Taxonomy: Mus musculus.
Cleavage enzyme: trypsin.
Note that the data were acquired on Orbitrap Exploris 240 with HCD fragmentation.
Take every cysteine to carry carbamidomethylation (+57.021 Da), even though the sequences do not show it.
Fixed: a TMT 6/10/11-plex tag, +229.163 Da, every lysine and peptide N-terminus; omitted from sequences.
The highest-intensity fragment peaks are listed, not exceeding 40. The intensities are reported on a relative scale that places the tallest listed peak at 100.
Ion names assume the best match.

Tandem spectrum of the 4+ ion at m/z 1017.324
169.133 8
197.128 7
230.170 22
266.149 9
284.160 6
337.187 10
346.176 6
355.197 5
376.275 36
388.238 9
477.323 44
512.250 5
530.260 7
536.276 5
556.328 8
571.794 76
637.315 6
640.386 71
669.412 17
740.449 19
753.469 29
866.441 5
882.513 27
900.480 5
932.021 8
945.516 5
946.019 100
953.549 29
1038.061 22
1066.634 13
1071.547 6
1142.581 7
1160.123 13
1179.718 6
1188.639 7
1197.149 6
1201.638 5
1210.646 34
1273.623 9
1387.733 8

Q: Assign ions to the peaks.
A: b14++ 946.019 | y3 640.386 | y2 477.323 | y1 376.275 | b19++ 1210.646 | y4 753.469 | y6 953.549 | y5 882.513 | b16++ 1038.061 | tag ion 230.170 | b6 740.449 | b5 669.412 | y7 1066.634 | b18++ 1160.123 | b11 1273.623 | b2 388.238 | internal-PVS-H2O 266.149 | b4 556.328 | b23++ 1387.733 | internal-PV-CO 169.133 | b10 1142.581 | internal-PSPFT 530.260 | internal-PV 197.128 | y8 1179.718 | internal-PVS 284.160 | internal-PFT 346.176 | b9 1071.547 | b19-H2O++ 1201.638 | internal-PVSA 355.197 | b7 900.480

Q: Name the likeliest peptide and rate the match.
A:
* SAPALACGNAMIFKPSPFTPVSALLLAEIYTK | confident, 99%